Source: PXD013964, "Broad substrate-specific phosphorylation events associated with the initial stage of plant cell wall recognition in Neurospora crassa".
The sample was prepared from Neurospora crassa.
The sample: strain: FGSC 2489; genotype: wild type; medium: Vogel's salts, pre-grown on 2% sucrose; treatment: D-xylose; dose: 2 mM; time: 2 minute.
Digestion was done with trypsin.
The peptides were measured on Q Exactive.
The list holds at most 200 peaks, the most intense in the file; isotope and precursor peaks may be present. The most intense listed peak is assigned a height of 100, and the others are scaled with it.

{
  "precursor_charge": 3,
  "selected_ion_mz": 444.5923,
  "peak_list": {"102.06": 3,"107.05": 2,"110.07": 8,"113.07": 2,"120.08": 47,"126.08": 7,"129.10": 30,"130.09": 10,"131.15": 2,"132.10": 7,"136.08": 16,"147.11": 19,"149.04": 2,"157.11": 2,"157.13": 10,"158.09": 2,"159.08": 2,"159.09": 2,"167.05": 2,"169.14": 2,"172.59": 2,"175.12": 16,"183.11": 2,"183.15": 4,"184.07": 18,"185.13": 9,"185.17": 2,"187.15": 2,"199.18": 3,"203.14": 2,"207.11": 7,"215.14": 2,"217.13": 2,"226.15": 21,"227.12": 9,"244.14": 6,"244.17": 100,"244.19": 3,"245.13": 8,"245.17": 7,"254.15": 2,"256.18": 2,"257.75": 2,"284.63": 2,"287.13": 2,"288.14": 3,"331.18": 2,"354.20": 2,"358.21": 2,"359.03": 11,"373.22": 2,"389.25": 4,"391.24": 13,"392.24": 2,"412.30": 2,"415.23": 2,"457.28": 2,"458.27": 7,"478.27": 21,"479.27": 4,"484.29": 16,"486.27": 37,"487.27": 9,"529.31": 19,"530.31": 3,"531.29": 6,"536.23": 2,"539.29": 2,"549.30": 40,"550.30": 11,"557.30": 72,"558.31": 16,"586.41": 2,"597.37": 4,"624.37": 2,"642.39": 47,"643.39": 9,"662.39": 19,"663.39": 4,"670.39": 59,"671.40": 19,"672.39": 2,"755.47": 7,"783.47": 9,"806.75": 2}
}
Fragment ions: 147.11 is y1 +K | 244.17 is y2 +P | 391.24 is y3 +F | 478.27 is y4 +S | 549.30 is y5 +A | 662.39 is y6 +L | 244.14 is b2 +SR | 486.27 is b4 +IE | 557.30 is b5 +A | 670.39 is b6 +L | 783.47 is b7 +L | 129.10 is y1-H2O | 130.09 is y1-NH3 | 226.15 is y2-H2O | 373.22 is y3-H2O | 531.29 is y5-H2O | 227.12 is b2-NH3 | 539.29 is b5-H2O | 458.27 is a4 | 529.31 is a5 | 642.39 is a6 | 755.47 is a7 | 157.13 is internal AL-CO | 159.08 is internal AS | 185.13 is internal AL | 217.13 is internal FP-CO | 245.13 is internal FP | 102.06 is E immonium | 120.08 is F immonium | 245.17 is y2 isotope | 392.24 is y3 isotope | 479.27 is y4 isotope | 487.27 is b4 isotope | 550.30 is y5 isotope | 558.31 is b5 isotope | 643.39 is a6 isotope | 663.39 is y6 isotope | 671.40 is b6 isotope
Leading candidate: SRIEALLASFPK (0.99)
Elemental formula: C61H102N16O17
Precursor mass error: -4.4 ppm
Share of listed intensity explained: 79%
Cleavages seen: 9 of 11
From protein: Coatomer subunit delta (NCU00493, Q7RWT5)
Species: Neurospora crassa
Order not fixed by the main ion series: S1-R2, I3-E4